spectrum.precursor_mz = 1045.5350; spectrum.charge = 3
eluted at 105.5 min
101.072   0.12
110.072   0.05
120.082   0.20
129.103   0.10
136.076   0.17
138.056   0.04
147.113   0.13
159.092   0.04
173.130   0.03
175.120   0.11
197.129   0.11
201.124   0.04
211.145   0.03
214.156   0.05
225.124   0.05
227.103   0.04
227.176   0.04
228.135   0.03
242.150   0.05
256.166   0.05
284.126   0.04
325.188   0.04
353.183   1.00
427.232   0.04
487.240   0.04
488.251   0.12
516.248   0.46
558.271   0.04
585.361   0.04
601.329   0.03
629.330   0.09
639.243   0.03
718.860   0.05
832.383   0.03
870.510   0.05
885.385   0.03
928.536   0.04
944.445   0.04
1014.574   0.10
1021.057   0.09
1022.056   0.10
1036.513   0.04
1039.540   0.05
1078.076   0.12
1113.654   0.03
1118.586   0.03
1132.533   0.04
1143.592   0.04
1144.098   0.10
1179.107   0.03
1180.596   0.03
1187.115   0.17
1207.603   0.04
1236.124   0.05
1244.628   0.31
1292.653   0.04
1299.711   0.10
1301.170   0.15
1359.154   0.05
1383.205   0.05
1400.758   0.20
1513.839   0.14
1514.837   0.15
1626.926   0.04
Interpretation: QIQYLDSMNGEDLLLTGEVSWRPLVEK via the M+1 peak (confidence 90%)
Mods: none; Share of listed intensity explained: 71%
Fragment assignments: 353.183 is b3-NH3, 516.248 is b4-NH3, 1244.628 is y22²⁺, 1400.758 is y12, 136.076 is imm. Y, 1187.115 is y21²⁺, 1514.837 is y13 iso1, 1301.170 is y23²⁺, 1513.839 is y13, 147.113 is y1, 101.072 is a1, 1078.076 is y19²⁺, 129.103 is y1-H2O, 1144.098 is y20²⁺ iso1, 1299.711 is y11, 1014.574 is y8, 629.330 is b5-NH3, 1021.057 is y18²⁺, 214.156 is a2, 225.124 is b2-NH3, 242.150 is b2, 870.510 is y15²⁺, 1236.124 is y22-NH3²⁺, 159.092 is imm. W, 1143.592 is y20²⁺, 585.361 is y5, 1626.926 is y14, 227.176 is internal LL, 1292.653 is y23-NH3²⁺, 1113.654 is y9, 211.145 is internal PL

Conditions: Sample species: Homo sapiens. Sample conditions: material: bladder tissue; method: LC-MS/MS, Q Exactive HF. The proteins were cleaved with trypsin. Fragmentation by HCD.